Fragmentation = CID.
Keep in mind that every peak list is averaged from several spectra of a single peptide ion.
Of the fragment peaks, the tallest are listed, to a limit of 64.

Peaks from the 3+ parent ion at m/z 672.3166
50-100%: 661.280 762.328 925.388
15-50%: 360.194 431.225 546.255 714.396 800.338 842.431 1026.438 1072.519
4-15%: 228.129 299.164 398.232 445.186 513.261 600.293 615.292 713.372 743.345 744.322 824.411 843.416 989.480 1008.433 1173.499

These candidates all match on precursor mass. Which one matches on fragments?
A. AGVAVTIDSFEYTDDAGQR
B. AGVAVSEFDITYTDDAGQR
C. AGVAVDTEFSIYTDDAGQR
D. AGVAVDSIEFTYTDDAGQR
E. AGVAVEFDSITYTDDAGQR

Option D: AGVAVDSIEFTYTDDAGQR. The b and y ions that match come to 9 for A, 11 for B, 11 for C, 15 for D and 11 for E.

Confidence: 0.99
What each peak is: y3 at 360.19, y4 at 431.23, y5 at 546.26, y6 at 661.28, y7 at 762.33, y8 at 925.39, y9 at 1026.44, y10 at 1173.50, b3 at 228.13, b4 at 299.16, b5 at 398.23, b6 at 513.26, b7 at 600.29, b8 at 713.37, b10 at 989.48, y7-H2O at 744.32, y9-H2O at 1008.43, y14-H2O++ at 800.34, b9-H2O at 824.41, b11-H2O at 1072.52, DSIE internal at 445.19